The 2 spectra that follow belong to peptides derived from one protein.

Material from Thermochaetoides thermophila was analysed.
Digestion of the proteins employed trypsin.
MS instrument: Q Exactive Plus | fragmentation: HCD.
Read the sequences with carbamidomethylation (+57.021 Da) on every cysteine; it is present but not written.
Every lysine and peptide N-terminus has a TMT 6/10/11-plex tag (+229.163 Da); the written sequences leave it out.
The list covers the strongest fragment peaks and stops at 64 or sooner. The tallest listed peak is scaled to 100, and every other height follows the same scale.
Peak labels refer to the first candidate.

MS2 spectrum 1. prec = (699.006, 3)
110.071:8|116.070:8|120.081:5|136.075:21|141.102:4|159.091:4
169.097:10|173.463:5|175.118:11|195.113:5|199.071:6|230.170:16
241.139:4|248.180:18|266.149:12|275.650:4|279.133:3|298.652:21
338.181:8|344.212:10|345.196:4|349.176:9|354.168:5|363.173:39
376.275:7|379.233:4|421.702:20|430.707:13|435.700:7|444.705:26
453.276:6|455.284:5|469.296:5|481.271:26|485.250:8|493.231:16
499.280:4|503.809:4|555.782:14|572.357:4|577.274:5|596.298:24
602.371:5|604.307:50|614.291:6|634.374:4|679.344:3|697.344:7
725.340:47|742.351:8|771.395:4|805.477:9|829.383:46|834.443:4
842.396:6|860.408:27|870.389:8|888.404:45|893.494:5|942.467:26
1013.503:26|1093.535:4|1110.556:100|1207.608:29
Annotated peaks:
ion	m/z
y1 +R	175.118
y2 +Y	338.181
y3 +F	485.250
y4 +E	614.291
y5 +Q	742.351
y6 +S	829.383
y7 +I	942.467
y8 +A	1013.503
y9 +P	1110.556
y9^2	555.782
y10 +P	1207.608
y10^2	604.307
b1 +N	344.212
b2 +H	481.271
b2^2	241.139
b3 +N(deam)	596.298
b3^2	298.652
b4 +E	725.340
b4^2	363.173
b5 +Y	888.404
b5^2	444.705
b6^2 +P	493.231
b8^2 +PA	577.274
y9-NH3	1093.535
b4-H2O^2	354.168
b5-H2O	870.389
b5-H2O^2	435.700
a2	453.276
a4	697.344
a5	860.408
PA-CO internal	141.102
PA internal	169.097
PP internal	195.113
PPA internal	266.149
PPAI internal	379.233
H immonium	110.071
F immonium	120.081
Y immonium	136.075
intact tag	230.170
Proposed sequence: NHN(deam)EYPPAISQEFYR
How sure: 0.99

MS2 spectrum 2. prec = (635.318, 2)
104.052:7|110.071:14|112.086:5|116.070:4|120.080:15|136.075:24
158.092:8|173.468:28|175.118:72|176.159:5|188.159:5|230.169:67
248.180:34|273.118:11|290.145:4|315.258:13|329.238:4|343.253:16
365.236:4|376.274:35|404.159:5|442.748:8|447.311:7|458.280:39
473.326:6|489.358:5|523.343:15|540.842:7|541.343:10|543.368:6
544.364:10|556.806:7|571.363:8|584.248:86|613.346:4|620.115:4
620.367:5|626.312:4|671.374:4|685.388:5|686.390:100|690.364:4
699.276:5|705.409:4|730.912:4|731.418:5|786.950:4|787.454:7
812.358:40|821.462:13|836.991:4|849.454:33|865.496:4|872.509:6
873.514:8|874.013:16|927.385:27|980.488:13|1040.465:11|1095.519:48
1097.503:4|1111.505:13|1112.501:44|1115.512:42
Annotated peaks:
ion	m/z
y1 +R	175.118
y2 +D	290.145
y4 +YM	584.248
y5 +D	699.276
y6 +I	812.358
y7 +D	927.385
b1 +I	343.253
b2 +D	458.280
b3 +I	571.363
b4 +D	686.390
b5 +Y	849.454
b6 +M	980.488
b7 +D	1095.519
y1-NH3	158.092
y2-NH3	273.118
y3-NH3	404.159
a1	315.258
a3	543.368
a5	821.462
p-H2O^2	626.312
M immonium	104.052
R-NH3 immonium	112.086
Y immonium	136.075
intact tag	230.169
Proposed sequence: IDIDYMDR
How sure: 0.99

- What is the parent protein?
  Probable alpha/beta-glucosidase agdC (CTHT_0050770, G0SD45, Chaetomium thermophilum).

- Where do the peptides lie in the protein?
  IDIDYMDR (320-327), NHNEYPPAISQEFYR (678-692).

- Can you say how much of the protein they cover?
  23 of 926 residues covered (2%).